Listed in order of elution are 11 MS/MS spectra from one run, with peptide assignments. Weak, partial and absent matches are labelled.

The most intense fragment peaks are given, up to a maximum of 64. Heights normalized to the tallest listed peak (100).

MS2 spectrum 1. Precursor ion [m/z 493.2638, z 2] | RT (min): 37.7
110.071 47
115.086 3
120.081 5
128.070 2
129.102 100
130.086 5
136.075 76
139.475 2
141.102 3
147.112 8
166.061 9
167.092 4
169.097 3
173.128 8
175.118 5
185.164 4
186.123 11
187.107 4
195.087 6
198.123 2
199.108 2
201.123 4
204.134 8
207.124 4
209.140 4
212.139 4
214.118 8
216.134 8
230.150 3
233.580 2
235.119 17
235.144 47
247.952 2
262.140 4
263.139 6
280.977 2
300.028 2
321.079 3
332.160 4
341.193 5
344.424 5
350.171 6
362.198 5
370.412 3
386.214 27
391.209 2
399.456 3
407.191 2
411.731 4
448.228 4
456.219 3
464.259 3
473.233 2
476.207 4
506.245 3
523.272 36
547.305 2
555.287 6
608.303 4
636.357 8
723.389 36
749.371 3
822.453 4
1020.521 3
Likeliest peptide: YVSIHGGPR
Chance of being right: 0.75
Fragment matches: imm Y = 136.075 | a2 = 235.144 | imm H = 110.071 | y5 = 523.272 | y7 = 723.389 | y4 = 386.214 | y6 = 636.357 | int(SI-CO) = 173.128 | int(HG) = 195.087 | b2 = 263.139 | b3 = 350.171 | y1 = 175.118 | y7^2 = 362.198 | y5^2 = 262.140 | y8 = 822.453 | b3-H2O = 332.160 | int(SI) = 201.123 | y8^2 = 411.731 | int(VS) = 187.107 | int(HG-CO) = 167.092 | y5-NH3 = 506.245 | int(VS-H2O) = 169.097

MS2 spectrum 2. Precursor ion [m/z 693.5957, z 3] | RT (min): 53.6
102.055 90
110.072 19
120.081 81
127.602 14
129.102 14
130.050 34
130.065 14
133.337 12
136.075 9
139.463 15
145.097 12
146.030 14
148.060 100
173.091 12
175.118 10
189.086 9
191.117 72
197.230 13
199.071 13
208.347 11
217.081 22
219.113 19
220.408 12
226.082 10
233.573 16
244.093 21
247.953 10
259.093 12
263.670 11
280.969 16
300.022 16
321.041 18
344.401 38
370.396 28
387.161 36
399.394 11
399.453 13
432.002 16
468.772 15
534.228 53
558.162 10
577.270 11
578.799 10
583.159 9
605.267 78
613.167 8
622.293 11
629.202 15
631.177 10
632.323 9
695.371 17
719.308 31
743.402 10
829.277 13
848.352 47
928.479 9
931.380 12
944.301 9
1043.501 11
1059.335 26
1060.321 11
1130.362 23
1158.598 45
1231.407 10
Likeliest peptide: RDDFANETADDAEAGDSEE plus a sodium ion in place of a proton (+21.982 Da), site not determined
Chance of being right: 0.90
Fragment matches: y1 = 148.060 | imm E = 102.055 | imm F = 120.081 | b5 = 605.267 | int(FA-CO) = 191.117 | b4 = 534.228 | b7 = 848.352 | b3 = 387.161 | y1-H2O = 130.050 | b6 = 719.308 | y10 = 1059.335 | y11 = 1130.362 | int(SE) = 217.081 | int(NE) = 244.093 | int(FA) = 219.113 | y6 = 629.202 | int(SE-H2O) = 199.071 | y8 = 829.277 | y2-H2O = 259.093 | b8-H2O = 931.380 | int(TA) = 173.091 | int(TA-CO) = 145.097 | a5 = 577.270 | int(NE-H2O) = 226.082 | y5 = 558.162 | y12 = 1231.407 | int(SE-CO) = 189.086 | y9 = 944.301

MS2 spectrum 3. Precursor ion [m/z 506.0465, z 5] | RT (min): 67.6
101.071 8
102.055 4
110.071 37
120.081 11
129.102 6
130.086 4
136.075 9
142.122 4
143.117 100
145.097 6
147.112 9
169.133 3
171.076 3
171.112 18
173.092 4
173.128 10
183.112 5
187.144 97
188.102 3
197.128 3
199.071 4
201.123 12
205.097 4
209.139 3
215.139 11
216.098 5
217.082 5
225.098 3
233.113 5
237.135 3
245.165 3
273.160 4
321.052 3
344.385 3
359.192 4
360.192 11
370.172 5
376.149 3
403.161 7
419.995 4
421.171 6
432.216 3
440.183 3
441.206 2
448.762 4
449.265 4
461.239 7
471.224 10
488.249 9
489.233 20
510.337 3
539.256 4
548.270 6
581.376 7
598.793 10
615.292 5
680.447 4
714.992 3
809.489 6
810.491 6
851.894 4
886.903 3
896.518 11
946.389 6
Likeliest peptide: GITINTSHVEYDTPTRHYAHVD
Chance of being right: 0.90
Precursor mass error: +1.0 ppm | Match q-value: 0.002
Fragment matches: a2 = 143.117 | imm H = 110.071 | b2 = 171.112 | y10^2 = 598.793 | imm Y = 136.075 | y9^2 = 548.270 | y3 = 370.172 | y2 = 233.113 | imm E = 102.055 | y14^2 = 851.894 | y4 = 441.206

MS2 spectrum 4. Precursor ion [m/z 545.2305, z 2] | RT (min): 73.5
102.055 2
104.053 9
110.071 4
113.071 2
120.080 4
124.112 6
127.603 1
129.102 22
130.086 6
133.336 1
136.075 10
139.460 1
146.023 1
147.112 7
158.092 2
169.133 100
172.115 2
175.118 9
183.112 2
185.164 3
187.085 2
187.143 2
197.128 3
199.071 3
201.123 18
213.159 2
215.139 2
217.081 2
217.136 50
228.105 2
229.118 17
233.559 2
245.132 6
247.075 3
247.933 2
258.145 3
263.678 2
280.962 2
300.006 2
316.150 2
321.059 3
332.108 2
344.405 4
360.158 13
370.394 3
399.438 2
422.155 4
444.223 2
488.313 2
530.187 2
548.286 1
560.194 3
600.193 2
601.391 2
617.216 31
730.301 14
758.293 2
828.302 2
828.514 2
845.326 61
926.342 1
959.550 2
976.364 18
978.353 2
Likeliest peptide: LMDLGC[Cysteinyl]YR
Chance of being right: 0.90
Precursor mass error: +1.0 ppm | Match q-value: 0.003
Fragment matches: y6 = 845.326 | a2 = 217.136 | y4 = 617.216 | y7 = 976.364 | int(DL-CO) = 201.123 | int(DL) = 229.118 | y5 = 730.301 | b3 = 360.158 | imm Y = 136.075 | y1 = 175.118 | imm M = 104.053 | b2 = 245.132 | int(MD) = 247.075 | y3 = 560.194 | y6-NH3 = 828.302 | y4-NH3 = 600.193 | y1-NH3 = 158.092

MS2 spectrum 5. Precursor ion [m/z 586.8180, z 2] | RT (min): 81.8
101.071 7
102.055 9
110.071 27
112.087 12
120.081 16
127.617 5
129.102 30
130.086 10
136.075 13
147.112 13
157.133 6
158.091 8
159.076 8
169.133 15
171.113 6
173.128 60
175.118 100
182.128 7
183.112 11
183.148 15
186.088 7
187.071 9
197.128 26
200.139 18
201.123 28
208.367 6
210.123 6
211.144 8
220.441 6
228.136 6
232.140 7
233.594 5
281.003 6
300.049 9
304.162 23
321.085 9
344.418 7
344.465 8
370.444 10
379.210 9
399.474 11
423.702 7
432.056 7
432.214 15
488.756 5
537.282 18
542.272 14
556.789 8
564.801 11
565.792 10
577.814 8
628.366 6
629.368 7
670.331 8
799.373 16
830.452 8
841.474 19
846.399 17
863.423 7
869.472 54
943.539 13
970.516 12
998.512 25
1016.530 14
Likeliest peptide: VPLPPLTEER, carrying a sodium ion in place of a proton (+21.982 Da) at an undetermined site
Chance of being right: 0.90
Fragment matches: y1 = 175.118 | b8 = 869.472 | b2 = 197.128 | b9 = 998.512 | y2 = 304.162 | a8 = 841.474 | y9^2 = 537.282 | y7-NH3 = 846.399 | y7^2 = 432.214 | a2 = 169.133 | a9 = 970.516 | imm R-NH3 = 112.087 | imm E = 102.055 | y1-NH3 = 158.091 | precursor-H2O^2 = 577.814 | y7 = 863.423 | y7-NH3^2 = 423.702 | y8^2 = 488.756

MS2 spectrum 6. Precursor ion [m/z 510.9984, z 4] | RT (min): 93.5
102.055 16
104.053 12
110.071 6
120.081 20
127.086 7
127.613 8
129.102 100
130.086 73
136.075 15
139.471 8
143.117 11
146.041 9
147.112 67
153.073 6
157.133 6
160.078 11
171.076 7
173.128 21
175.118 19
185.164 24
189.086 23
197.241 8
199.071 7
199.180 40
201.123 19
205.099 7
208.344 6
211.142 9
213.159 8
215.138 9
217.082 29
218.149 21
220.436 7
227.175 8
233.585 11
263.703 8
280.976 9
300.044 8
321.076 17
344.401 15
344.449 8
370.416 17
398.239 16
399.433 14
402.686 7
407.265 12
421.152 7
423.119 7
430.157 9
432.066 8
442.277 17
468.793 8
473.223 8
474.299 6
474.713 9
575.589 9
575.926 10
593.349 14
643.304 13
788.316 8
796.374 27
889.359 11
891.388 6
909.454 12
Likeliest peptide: ISELSEGQIDTLRDEVAK plus a calcium ion in place of two protons (+37.947 Da), site not determined
Chance of being right: 0.40
Fragment matches: y1-H2O = 129.102 | y1-NH3 = 130.086 | y1 = 147.112 | y2 = 218.149 | a2 = 173.128 | b2 = 201.123 | imm E = 102.055 | y17^3 = 643.304

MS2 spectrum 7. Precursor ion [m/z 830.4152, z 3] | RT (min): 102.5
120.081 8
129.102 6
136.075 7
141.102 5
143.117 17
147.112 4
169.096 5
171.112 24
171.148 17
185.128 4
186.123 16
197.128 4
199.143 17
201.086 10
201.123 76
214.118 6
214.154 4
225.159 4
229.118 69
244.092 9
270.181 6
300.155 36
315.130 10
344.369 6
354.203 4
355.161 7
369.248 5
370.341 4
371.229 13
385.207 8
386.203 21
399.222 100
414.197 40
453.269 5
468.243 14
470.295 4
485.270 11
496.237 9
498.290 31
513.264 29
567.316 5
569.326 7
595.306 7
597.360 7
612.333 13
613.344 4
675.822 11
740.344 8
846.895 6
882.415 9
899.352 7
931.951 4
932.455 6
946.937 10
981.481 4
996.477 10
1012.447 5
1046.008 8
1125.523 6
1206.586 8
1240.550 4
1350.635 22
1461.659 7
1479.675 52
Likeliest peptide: DIAVVVAENVPAADILSEC[Glutathione]KK
Chance of being right: 0.85
Precursor mass error: +1.9 ppm | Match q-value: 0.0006
Fragment matches: b4 = 399.222 | a2 = 201.123 | b2 = 229.118 | y11 = 1479.675 | int(VAEN) = 414.197 | b3 = 300.155 | b5 = 498.290 | int(AV) = 171.112 | int(VV-CO) = 171.148 | int(VV) = 199.143 | int(AV-CO) = 143.117 | int(NV-CO) = 186.123 | int(PAADI) = 468.243 | a4 = 371.229 | int(AEN) = 315.130 | int(AE) = 201.086 | y16^2 = 996.477 | y15^2 = 946.937 | int(EN) = 244.092 | y11^2 = 740.344 | y17^2 = 1046.008 | y5 = 899.352 | b6 = 597.360 | y11-H2O = 1461.659 | int(PAAD) = 355.161 | int(NV) = 214.118 | y13^2 = 846.895 | int(AVV) = 270.181 | y1-H2O = 129.102 | y7 = 1125.523 | y6 = 1012.447 | int(PA) = 169.096 | int(AVVV) = 369.248 | int(PA-CO) = 141.102 | a5 = 470.295 | y1 = 147.112 | int(VP) = 197.128 | int(IA) = 185.128 | y8 = 1240.550

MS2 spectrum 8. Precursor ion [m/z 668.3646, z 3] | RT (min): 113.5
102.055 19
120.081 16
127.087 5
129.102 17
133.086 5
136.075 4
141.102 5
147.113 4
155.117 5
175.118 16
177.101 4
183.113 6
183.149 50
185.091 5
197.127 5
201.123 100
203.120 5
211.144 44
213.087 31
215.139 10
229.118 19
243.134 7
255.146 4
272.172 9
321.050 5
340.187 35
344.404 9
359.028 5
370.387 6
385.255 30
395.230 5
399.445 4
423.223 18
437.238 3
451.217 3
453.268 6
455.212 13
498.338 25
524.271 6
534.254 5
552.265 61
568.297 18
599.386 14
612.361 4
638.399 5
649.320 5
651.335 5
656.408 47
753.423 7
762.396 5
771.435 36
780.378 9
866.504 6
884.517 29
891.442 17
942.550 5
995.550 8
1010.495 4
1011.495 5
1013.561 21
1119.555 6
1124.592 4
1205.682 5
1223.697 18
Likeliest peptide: DLPDPLEPLEIDGTLLPR
Chance of being right: 0.99
Precursor mass error: +4.8 ppm | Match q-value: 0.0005
Fragment matches: a2 = 201.123 | int(PDPLE) = 552.265 | int(LP-CO) = 183.149 | y6 = 656.408 | int(LP) = 211.144 | y7 = 771.435 | int(PLE) = 340.187 | int(PD) = 213.087 | y3 = 385.255 | y8 = 884.517 | y4 = 498.338 | y9 = 1013.561 | b2 = 229.118 | imm E = 102.055 | int(LPDP) = 423.223 | y11 = 1223.697 | int(PLEID) = 568.297 | y1 = 175.118 | y5 = 599.386 | int(DPLE) = 455.212 | int(TL) = 215.139 | y2 = 272.172 | b7 = 780.378 | y9-H2O = 995.550 | int(LE) = 243.134 | y7-H2O = 753.423 | y8-H2O = 866.504 | b10 = 1119.555 | int(LEPL) = 453.268 | y6-H2O = 638.399 | int(PDPLEP) = 649.320 | int(PD-CO) = 185.091 | b6 = 651.335 | y11-H2O = 1205.682 | int(TL-H2O) = 197.127 | y2-NH3 = 255.146 | int(PLEP) = 437.238

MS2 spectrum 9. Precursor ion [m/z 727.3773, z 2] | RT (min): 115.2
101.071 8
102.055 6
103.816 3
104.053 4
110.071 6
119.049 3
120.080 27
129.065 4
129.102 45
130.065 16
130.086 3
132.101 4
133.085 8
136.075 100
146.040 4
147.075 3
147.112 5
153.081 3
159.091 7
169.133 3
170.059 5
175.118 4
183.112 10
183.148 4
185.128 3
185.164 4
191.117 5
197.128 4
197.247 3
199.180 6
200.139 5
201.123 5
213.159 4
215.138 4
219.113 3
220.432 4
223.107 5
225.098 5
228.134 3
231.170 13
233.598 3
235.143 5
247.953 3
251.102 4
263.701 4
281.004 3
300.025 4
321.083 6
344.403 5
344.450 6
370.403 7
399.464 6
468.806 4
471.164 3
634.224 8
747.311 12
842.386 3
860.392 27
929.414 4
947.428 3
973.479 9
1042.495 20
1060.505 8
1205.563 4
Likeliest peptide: SHMDYLLLSYVL
Chance of being right: 0.99
Precursor mass error: +5.3 ppm | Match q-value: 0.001
Fragment matches: imm Y = 136.075 | b7 = 860.392 | b9-H2O = 1042.495 | y2 = 231.170 | b6 = 747.311 | int(LS-H2O) = 183.112 | b8 = 973.479 | b9 = 1060.505 | b5 = 634.224 | imm H = 110.071 | int(SY-CO) = 223.107 | int(LS) = 201.123 | b2 = 225.098 | int(SY) = 251.102 | y1 = 132.101 | b10-H2O = 1205.563 | imm M = 104.053 | y2-H2O = 213.159 | b7-H2O = 842.386 | b4 = 471.164

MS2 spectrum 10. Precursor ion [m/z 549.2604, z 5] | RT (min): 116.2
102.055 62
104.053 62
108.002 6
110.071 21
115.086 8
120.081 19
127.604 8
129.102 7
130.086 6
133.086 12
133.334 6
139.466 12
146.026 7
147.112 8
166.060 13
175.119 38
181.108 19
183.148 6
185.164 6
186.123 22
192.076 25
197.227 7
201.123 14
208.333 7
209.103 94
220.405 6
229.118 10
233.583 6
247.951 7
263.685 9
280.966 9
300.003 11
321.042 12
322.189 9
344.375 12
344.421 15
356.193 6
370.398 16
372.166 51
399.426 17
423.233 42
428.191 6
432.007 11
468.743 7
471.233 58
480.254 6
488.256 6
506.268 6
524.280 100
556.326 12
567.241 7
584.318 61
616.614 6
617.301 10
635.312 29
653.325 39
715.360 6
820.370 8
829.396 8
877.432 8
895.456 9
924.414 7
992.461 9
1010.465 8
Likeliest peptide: AHYVLMNVEAPQEVIDELETTFR and a calcium ion in place of two protons (+37.947 Da), position not fixed by the fragments
Chance of being right: 0.90
Fragment matches: y4 = 524.280 | b2 = 209.103 | imm M = 104.053 | imm E = 102.055 | b5 = 584.318 | b4 = 471.233 | b3 = 372.166 | y3 = 423.233 | y5 = 653.325 | y1 = 175.119 | y5-H2O = 635.312 | imm H = 110.071 | a2 = 181.108 | imm F = 120.081 | int(EV-CO) = 201.123 | a5 = 556.326 | int(EV) = 229.118 | y8-H2O = 992.461 | y2 = 322.189 | y7 = 895.456 | y8 = 1010.465 | b7 = 829.396 | y7-H2O = 877.432 | b16^2 = 924.414 | y4-H2O = 506.268 | b6 = 715.360

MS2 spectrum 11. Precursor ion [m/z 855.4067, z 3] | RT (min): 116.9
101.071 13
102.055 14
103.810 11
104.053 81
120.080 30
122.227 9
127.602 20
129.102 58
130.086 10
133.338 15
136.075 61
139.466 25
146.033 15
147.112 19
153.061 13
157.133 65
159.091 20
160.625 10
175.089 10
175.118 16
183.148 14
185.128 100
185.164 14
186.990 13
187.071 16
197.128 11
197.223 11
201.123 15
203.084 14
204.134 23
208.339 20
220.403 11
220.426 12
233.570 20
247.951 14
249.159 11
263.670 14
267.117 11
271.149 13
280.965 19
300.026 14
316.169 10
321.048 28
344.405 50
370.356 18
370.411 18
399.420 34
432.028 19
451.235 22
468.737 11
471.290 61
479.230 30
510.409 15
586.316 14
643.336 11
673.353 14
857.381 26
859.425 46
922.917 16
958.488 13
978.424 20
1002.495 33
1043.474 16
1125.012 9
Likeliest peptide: LAMYIQGVDSVYDLVWSDGPLGK, carrying a calcium ion in place of two protons (+37.947 Da) at an undetermined site
Chance of being right: 0.90
Fragment matches: b2 = 185.128 | imm M = 104.053 | a2 = 157.133 | imm Y = 136.075 | y5 = 471.290 | y1-H2O = 129.102 | y8 = 859.425 | b4 = 479.230 | y2 = 204.134 | a4 = 451.235 | imm W = 159.091 | y18-NH3^2 = 978.424 | y1 = 147.112 | y19^2 = 1043.474 | y17^2 = 922.917 | y7 = 673.353 | y6 = 586.316 | int(AM) = 203.084 | y9 = 958.488 | imm Q = 101.071 | y1-NH3 = 130.086 | b3 = 316.169 | int(AM-CO) = 175.089 | y20^2 = 1125.012

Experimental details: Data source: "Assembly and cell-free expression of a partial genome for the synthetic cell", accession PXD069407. A multicistronic plasmid carrying several genes relevant to a synthetic cell, forming a partial minimal genome, was expressed in the recombinant PURE cell-free system. Conditions of this sample: material: cell-free expression reaction (PURE system); time: 16 h at 37 °C; extract: tryptic digest. Proteins were subjected to digestion with trypsin. MS/MS acquired on Q Exactive.